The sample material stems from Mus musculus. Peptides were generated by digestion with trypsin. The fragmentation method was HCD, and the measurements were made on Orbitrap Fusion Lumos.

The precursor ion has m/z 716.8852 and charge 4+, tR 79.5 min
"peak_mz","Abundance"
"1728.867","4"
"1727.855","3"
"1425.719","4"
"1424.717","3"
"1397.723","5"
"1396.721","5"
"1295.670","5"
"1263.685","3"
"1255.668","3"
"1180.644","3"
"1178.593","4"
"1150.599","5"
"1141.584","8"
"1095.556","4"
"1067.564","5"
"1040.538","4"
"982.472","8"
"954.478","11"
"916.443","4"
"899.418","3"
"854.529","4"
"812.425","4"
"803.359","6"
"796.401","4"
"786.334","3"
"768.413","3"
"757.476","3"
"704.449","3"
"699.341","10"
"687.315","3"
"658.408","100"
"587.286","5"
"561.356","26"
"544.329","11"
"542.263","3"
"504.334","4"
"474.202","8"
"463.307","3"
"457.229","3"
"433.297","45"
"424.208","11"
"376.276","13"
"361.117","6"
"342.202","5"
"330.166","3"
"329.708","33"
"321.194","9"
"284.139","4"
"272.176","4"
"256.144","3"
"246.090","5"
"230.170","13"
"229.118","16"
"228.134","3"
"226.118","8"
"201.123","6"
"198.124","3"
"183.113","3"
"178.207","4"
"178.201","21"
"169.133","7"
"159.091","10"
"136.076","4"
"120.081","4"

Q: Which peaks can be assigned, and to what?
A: 376.28 y1 +K[TMT6plex] | 433.30 y2 +G | 561.36 y3 +Q | 658.41 y4 +P | 329.71 y4^2 | 757.48 y5 +V | 854.53 y6 +P | 229.12 b2 +ID | 474.20 b4 +MN | 587.29 b5 +L | 803.36 b7 +TD | 916.44 b8 +L | 1727.86 b15 | 544.33 y3-NH3 | 321.19 y4-NH3^2 | 786.33 b7-NH3 | 899.42 b8-NH3 | 1095.56 b19-NH3^2 | 201.12 a2 | 198.12 int. PQ-CO | 226.12 int. PQ | 228.13 int. NL | 246.09 int. MN | 256.14 int. PW-CO | 284.14 int. PW | 330.17 int. LTD | 342.20 int. DLL | 361.12 int. DMN | 159.09 imm W | 230.17 cleaved tag | 1728.87 b15 iso1

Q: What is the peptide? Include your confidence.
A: IDMNLTDLLGELQRDPWPVPQGK[TMT6plex]
Estimated confidence: 0.99

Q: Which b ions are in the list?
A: b2, b4, b5, b7, b8 and b15.

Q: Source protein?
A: Protein transport protein Sec23A (Sec23a, Q01405), residues 236 to 258.

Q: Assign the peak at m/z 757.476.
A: That's y5 at m/z 757.476, in other words the last 5 residues (VPQGK), charge 1+.